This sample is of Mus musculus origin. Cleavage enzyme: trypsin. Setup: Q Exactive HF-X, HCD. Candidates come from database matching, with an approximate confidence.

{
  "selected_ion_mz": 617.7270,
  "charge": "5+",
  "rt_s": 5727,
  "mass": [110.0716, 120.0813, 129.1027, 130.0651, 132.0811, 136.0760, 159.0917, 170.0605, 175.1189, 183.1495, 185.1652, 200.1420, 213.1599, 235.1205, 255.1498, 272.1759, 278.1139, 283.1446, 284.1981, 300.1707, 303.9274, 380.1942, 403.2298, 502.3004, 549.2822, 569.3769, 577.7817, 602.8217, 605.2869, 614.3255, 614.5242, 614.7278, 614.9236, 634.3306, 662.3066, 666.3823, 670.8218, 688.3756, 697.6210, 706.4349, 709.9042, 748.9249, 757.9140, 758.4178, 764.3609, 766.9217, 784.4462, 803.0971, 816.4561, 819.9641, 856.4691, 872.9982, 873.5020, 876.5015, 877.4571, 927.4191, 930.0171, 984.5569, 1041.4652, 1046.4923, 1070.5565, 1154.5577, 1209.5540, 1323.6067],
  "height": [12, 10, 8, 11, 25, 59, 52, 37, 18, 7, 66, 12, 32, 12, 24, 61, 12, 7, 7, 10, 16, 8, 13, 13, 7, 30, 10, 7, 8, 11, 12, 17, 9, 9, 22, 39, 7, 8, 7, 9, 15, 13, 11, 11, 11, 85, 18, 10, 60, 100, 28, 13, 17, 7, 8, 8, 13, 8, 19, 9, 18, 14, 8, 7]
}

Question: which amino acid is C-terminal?
Arginine (R).

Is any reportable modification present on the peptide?
The answer is no.

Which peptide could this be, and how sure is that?
WILEHPESAYNLVNSPHLKPAWVLDR
Estimated confidence: 0.99

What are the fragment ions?
- y1, 175.1189
- y3, 403.2298
- y4, 502.3004
- y5, 688.3756
- y7, 856.4691
- y8, 984.5569
- y11 2+, 666.3823
- y12 2+, 709.9042
- y13 2+, 766.9217
- y14 2+, 816.4561
- y15 2+, 872.9982
- y16 2+, 930.0171
- b2, 300.1707
- b11 2+, 670.8218
- y13-H2O 2+, 757.9140
- b11-NH3, 1323.6067
- b11-NH3 2+, 662.3066
- a2, 272.1759
- precursor-NH3 5+, 614.3255
- int. LV-CO, 185.1652
- int. LV, 213.1599
- int. HP, 235.1205
- int. YN, 278.1139
- int. LEH, 380.1942
- imm H, 110.0716
- imm Y, 136.0760
- imm W, 159.0917
- precursor-NH3 5+ isotope, 614.5242
- precursor-NH3 5+ 2nd isotope, 614.7278
- precursor-NH3 5+ 3rd isotope, 614.9236
- y13-H2O 2+ isotope, 758.4178
- y15 2+ isotope, 873.5020